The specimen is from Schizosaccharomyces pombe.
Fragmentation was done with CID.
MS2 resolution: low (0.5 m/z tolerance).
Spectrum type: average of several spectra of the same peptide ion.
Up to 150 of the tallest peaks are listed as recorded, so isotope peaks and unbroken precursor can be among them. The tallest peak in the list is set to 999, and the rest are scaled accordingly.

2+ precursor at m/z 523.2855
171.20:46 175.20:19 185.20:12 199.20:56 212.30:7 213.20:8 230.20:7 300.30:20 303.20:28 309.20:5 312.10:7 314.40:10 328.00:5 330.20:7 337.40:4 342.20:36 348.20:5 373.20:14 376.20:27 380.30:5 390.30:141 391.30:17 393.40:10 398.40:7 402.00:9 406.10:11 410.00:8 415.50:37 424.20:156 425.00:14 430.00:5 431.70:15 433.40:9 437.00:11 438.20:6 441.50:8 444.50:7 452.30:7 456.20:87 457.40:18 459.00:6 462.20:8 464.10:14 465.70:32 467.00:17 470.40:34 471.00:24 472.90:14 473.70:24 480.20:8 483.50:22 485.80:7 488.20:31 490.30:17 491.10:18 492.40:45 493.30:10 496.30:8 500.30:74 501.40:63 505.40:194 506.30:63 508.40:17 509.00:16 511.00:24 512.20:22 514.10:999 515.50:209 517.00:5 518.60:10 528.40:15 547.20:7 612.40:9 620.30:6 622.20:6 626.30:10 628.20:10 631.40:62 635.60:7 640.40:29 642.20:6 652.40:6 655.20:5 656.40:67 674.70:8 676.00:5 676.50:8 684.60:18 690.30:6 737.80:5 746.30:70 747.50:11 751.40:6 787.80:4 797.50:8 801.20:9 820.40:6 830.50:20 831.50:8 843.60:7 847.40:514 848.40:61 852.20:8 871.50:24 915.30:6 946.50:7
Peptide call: VVTDLQSQR
ID confidence: secure
PTMs: none
Elemental formula: C43H76N14O16
Monoisotopic mass: 1044.5564 Da
Intensity explained: 56%
Bond coverage: 7 of 8
Protein match: Structural maintenance of chromosomes protein 4 (cut3, P41004)
Species: Schizosaccharomyces pombe
Labelled peaks: 514.10 = precursor-18^2, 847.40 = y7, 424.20 = y7^2, 390.30 = y3, 656.40 = b6, 631.40 = y5, 848.40 = y7 iso1, 199.20 = b2, 171.20 = a2, 303.20 = y2, 473.70 = y8^2, 871.50 = b8, 830.50 = y7-17, 300.30 = b3, 391.30 = y3 iso1, 831.50 = y7-17 iso1